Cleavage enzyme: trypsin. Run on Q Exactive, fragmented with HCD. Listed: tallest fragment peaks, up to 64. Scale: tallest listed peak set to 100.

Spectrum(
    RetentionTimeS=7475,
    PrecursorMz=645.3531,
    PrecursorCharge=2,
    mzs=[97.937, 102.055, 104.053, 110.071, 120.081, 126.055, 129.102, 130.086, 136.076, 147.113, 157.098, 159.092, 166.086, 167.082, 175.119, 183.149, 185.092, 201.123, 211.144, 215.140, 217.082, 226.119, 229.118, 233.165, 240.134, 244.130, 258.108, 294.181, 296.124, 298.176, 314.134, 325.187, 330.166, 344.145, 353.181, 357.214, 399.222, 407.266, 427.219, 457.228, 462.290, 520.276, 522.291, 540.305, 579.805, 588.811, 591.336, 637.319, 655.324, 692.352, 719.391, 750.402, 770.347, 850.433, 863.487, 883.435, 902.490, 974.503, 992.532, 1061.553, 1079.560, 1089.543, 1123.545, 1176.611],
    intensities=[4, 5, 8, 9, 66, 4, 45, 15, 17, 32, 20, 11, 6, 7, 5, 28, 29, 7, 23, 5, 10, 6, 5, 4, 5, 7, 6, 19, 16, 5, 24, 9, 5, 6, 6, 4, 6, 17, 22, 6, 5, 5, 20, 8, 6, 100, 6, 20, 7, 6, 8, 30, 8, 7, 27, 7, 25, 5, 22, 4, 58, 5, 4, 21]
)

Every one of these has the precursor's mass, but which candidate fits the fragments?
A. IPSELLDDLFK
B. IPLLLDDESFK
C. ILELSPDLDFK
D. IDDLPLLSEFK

Option: A; peptide: IPSELLDDLFK. Matched fragment ions of the b and y series: 16 for A, 6 for B, 6 for C and 7 for D.

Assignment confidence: 99%
Fragment matches: 102.055 (immonium E), 120.081 (immonium F), 129.102 (y1-H2O), 130.086 (y1-NH3), 147.113 (y1), 157.098 (int. PS-CO), 167.082 (int. PS-H2O), 183.149 (a2), 185.092 (int. PS), 201.123 (int. LD-CO), 211.144 (b2), 217.082 (int. SE), 229.118 (int. LD), 294.181 (y2), 296.124 (int. PSE-H2O), 298.176 (b3), 314.134 (int. PSE), 330.166 (int. SEL), 344.145 (int. LDD), 399.222 (a4), 407.266 (y3), 427.219 (b4), 457.228 (int. LLDD), 522.291 (y4), 540.305 (b5), 579.805 (y10-H2O^2), 588.811 (y10^2), 637.319 (y5), 750.402 (y6), 863.487 (y7), 883.435 (b8), 992.532 (y8), 1061.553 (y9-H2O), 1079.560 (y9), 1176.611 (y10)